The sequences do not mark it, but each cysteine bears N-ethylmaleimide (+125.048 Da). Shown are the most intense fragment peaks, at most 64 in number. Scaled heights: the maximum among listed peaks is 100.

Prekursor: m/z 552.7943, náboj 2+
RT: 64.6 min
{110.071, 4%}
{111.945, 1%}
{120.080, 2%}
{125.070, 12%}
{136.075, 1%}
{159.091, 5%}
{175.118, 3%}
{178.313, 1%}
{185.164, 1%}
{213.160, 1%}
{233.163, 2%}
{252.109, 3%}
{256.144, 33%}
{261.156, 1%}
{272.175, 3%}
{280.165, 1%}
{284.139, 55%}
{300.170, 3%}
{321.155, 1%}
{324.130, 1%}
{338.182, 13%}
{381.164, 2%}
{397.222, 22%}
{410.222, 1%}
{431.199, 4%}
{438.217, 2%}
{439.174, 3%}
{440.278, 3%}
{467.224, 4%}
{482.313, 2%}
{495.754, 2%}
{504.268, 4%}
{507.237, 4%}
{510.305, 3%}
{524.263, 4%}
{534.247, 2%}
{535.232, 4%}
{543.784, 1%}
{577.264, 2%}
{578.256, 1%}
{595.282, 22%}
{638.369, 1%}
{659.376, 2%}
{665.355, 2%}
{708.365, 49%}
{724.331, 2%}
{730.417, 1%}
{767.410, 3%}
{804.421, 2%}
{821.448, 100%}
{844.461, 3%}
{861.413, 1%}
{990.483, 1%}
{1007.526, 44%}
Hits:
1. PWLLQEYR (high)
Modifications: none
Chemical formula: C53H77N13O13
Calculated mass: 1103.5764 Da
Precursor error: -2.1 ppm
Bonds covered: 7 of 7
Neutral mass: 1103.574 Da
Order not fixed by the main ion series: none
Labelled peaks:
{110.071, 4%} [unassigned]
{111.945, 1%} [unassigned]
{120.080, 2%} [unassigned]
{125.070, 12%} [unassigned]
{136.075, 1%} [Imm-Y]
{159.091, 5%} [Imm-W]
{175.118, 3%} [y1]
{178.313, 1%} [unassigned]
{185.164, 1%} [unassigned]
{213.160, 1%} [unassigned]
{233.163, 2%} [unassigned]
{252.109, 3%} [unassigned]
{256.144, 33%} [a2]
{261.156, 1%} [unassigned]
{272.175, 3%} [internal-WL-CO]
{280.165, 1%} [unassigned]
{284.139, 55%} [b2]
{300.170, 3%} [internal-WL]
{321.155, 1%} [y2-NH3]
{324.130, 1%} [unassigned]
{338.182, 13%} [y2]
{381.164, 2%} [unassigned]
{397.222, 22%} [b3]
{410.222, 1%} [unassigned]
{431.199, 4%} [unassigned]
{438.217, 2%} [unassigned]
{439.174, 3%} [unassigned]
{440.278, 3%} [unassigned]
{467.224, 4%} [y3]
{482.313, 2%} [a4]
{495.754, 2%} [y7-NH3^2]
{504.268, 4%} [y7^2]
{507.237, 4%} [unassigned]
{510.305, 3%} [b4]
{524.263, 4%} [unassigned]
{534.247, 2%} [unassigned]
{535.232, 4%} [unassigned]
{543.784, 1%} [prec-H2O^2]
{577.264, 2%} [unassigned]
{578.256, 1%} [y4-NH3]
{595.282, 22%} [y4]
{638.369, 1%} [b5]
{659.376, 2%} [unassigned]
{665.355, 2%} [unassigned]
{708.365, 49%} [y5]
{724.331, 2%} [unassigned]
{730.417, 1%} [unassigned]
{767.410, 3%} [b6]
{804.421, 2%} [y6-NH3]
{821.448, 100%} [y6]
{844.461, 3%} [unassigned]
{861.413, 1%} [unassigned]
{990.483, 1%} [unassigned]
{1007.526, 44%} [y7]

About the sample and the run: The study covers Yarrowia lipolytica and Rhodotorula toruloides. Sample conditions: strain: IFO0880; material: cells; method: label-free data-dependent acquisition, Orbitrap Fusion Lumos. The proteins were cleaved with trypsin. Frag. method: HCD.